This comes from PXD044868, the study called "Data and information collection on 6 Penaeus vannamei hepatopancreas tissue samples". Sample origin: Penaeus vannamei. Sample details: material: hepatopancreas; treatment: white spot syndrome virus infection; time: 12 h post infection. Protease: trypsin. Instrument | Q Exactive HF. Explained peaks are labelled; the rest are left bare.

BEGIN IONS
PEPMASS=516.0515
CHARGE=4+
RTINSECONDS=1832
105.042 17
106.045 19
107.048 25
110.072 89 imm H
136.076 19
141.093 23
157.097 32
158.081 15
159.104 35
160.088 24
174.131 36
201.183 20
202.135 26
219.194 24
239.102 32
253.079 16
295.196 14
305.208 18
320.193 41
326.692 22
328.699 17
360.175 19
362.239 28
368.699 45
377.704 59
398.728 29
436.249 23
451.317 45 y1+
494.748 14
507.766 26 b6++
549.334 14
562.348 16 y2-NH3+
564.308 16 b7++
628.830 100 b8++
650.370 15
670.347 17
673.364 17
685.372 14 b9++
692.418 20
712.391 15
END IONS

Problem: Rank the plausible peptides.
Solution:
  [iTRAQ8plex]-GRHEETIEILQK[iTRAQ8plex] (confidence 0.99)

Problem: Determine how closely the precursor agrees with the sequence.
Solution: Theoretical m/z = 516.0533, thus error = -3.4 ppm.